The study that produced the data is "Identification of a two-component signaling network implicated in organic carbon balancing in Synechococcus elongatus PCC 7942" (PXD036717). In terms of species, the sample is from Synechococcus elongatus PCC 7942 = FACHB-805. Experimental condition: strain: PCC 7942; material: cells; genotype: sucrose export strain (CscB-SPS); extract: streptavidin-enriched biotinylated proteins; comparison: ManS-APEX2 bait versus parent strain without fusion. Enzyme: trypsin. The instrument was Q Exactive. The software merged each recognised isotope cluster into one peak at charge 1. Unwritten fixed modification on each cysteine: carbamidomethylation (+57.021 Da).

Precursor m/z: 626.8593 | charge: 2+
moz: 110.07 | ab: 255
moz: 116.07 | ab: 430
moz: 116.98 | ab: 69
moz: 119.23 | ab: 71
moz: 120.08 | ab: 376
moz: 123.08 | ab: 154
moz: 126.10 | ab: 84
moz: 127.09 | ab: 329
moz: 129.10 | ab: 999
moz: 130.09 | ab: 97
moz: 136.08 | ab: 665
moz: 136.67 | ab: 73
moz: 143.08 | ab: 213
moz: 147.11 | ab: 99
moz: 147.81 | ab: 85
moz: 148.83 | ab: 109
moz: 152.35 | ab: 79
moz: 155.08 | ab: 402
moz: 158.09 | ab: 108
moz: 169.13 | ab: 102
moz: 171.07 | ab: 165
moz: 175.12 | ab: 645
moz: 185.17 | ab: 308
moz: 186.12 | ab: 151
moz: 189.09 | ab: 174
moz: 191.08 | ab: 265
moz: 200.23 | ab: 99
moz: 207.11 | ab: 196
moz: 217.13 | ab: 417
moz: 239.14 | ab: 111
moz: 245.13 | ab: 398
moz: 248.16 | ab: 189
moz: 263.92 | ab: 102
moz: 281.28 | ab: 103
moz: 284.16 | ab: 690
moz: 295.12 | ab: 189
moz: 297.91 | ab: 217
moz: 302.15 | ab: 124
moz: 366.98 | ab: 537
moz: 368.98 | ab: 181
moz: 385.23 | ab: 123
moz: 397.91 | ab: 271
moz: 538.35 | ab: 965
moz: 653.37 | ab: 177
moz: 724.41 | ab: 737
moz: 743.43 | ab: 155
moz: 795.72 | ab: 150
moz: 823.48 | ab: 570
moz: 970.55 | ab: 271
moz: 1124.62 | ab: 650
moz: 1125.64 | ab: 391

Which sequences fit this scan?
1) KGPFVADHLLR (prob. 99%)

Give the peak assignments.
110.07 [imm(H)] | 120.08 [imm(F)] | 158.09 [y1-17] | 175.12 [y1] | 186.12 [b2] | 302.15 [internal GPF] | 538.35 [y4] | 653.37 [y5] | 724.41 [y6] | 823.48 [y7] | 970.55 [y8] | 1124.62 [y10]

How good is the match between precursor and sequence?
The calculated value is m/z 626.8617, and the resulting error is -3.8 ppm.

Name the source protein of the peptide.
Small ribosomal subunit protein uS19 (rpsS, Q31L11), residues 7 to 17.

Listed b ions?
b2.